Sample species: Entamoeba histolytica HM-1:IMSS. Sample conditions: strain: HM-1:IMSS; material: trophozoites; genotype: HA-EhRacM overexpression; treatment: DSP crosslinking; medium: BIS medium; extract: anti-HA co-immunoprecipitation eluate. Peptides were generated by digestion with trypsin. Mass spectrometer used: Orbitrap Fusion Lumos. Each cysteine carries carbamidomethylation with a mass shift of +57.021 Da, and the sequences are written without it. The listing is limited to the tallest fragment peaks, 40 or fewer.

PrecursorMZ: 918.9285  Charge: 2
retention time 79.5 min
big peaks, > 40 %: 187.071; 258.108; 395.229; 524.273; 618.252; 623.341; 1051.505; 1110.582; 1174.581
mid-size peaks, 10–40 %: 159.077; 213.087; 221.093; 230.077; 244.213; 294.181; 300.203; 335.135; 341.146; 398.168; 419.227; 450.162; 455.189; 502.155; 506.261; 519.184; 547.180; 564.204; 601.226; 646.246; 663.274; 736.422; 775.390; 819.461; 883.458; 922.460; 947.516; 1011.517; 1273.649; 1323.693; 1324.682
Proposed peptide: YGNDNVYQM[+15.9949]IVETFK
Probability correct: 99%
Could also be: none in contention
Theoretical neutral mass: 1835.8400 Da | Error: +1.3 ppm | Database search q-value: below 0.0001 | Measured neutral mass: 1835.842 Da
Annotated peaks:
m/z 221.093: b_2
m/z 230.077: internal-ND
m/z 294.181: y_2
m/z 335.135: b_3
m/z 395.229: y_3
m/z 450.162: b_4
m/z 506.261: y_8++
m/z 524.273: y_4
m/z 547.180: b_5-NH3
m/z 564.204: b_5
m/z 623.341: y_5
m/z 646.246: b_6-NH3
m/z 663.274: b_6
m/z 736.422: y_6
m/z 819.461: y_7-CH4SO
m/z 883.458: y_7
m/z 947.516: y_8-CH4SO
m/z 1011.517: y_8
m/z 1110.582: y_9-CH4SO
m/z 1174.581: y_9
m/z 1273.649: y_10
m/z 1323.693: y_11-CH4SO